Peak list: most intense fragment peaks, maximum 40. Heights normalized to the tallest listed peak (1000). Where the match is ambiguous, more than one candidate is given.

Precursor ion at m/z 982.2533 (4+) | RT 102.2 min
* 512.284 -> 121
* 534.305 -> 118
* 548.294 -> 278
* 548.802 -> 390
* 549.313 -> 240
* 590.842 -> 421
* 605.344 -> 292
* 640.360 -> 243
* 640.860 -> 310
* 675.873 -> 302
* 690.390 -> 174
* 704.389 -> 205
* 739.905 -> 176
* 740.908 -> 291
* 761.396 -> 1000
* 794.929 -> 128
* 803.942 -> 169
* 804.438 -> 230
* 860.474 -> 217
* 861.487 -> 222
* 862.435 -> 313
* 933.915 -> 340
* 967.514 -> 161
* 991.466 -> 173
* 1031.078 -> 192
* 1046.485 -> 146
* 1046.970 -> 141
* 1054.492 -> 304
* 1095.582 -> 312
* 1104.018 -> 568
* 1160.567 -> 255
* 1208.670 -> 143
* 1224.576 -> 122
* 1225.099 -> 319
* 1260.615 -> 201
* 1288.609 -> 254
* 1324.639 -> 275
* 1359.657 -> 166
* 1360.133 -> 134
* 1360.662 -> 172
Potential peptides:
1) FIIDHLVEQIAAGAQLVQLFESHC(cam)AC(cam)LTPDLFNR, probability 0.90
Mods: carbamidomethylation on C24 and carbamidomethylation on C26
Elemental formula: C176H273N47O51S2
Monoisotopic mass: 3924.9655 Da
Precursor mass error: +4.7 ppm
Intensity explained: 63%
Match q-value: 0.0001
Residues the ladder does not order: F1-E8, Q18-L19, F20-L27, P29-D30, L31-R34
Fragment assignments: {"b9^2": 548.29, "y4": 549.31, "b11^2": 640.36, "b11^2 isotope": 640.86, "b12^2": 675.87, "b13^2": 704.39, "b14^2": 739.91, "y6": 761.40, "b15-H2O^2": 794.93, "b15^2": 803.94, "b15^2 isotope": 804.44, "b16^2": 860.47, "y7": 862.44, "y15^2": 933.92, "b8": 967.51, "y17^2": 1054.49, "b9": 1095.58, "y18^2": 1104.02, "y19^2": 1160.57, "b10": 1208.67, "y20^2": 1224.58, "y22^2": 1288.61, "y24^2": 1359.66}

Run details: Biological source: Adineta vaga. Experimental condition: material: whole animal soluble protein extract. Proteins were digested with trypsin. The spectra were recorded on timsTOF Pro.